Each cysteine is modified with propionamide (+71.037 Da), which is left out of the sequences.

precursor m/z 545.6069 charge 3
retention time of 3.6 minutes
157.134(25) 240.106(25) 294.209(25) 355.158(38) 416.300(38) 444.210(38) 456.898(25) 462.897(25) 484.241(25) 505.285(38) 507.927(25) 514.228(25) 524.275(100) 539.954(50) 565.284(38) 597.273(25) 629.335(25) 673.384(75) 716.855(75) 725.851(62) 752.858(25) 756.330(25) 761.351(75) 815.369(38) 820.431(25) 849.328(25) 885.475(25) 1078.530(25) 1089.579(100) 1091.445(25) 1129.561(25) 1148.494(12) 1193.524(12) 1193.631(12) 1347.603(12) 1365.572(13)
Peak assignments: 416.30 = y3 | 673.38 = y5 | 820.43 = y6 | 1078.53 = y8 | 1193.52 = y9 | 597.27 = y9++ | 725.85 = y11++ | 761.35 = y12++ | 815.37 = b7 | 1091.45 = b9 | 885.48 = y7-CH4SO | 716.86 = y11-H2O++ | 752.86 = y12-NH3++ | 157.13 = a2
Peptide: LAEKDEEM(ox)EQIKR
Certainty: 99%
Other contenders: none
Cleavages seen: 8 of 12
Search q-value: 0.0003

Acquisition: The sample under study is from Dicentrarchus labrax. Conditions of this sample: run type: pooled QC. Digested with trypsin. The peptides were measured on TripleTOF 5600.